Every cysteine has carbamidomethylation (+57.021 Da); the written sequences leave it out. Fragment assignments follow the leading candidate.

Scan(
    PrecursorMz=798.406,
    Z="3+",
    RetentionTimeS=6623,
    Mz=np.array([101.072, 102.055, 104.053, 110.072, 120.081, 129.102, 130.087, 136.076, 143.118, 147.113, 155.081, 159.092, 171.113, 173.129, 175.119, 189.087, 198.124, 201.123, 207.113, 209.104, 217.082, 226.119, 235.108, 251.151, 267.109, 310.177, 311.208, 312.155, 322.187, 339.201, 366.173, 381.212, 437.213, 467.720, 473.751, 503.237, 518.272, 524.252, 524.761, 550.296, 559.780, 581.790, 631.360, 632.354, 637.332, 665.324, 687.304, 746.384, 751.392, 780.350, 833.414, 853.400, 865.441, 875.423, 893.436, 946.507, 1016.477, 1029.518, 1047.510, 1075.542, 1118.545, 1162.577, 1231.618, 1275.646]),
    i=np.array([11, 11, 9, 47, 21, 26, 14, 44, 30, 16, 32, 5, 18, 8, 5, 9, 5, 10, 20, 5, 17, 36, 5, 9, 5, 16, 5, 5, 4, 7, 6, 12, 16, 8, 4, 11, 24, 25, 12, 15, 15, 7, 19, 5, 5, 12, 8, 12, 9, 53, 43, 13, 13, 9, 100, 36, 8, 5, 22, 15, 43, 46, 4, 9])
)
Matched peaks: no assignments
Top candidate: no reliable match

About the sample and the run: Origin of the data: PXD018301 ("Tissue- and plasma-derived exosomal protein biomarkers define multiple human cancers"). The study's record names Homo sapiens and Mus musculus. The study profiles the proteome of exosomes and exomeres from cancer cell lines, tissue explants, plasma and other bodily fluids to find pan-exosome markers and cancer-specific exosomal protein biomarkers. Conditions of this sample: material: exosomes from cell culture supernatant; extract: sequential ultracentrifugation, tryptic digest. Enzymatic digestion was performed using trypsin. Fragmentation was done with HCD.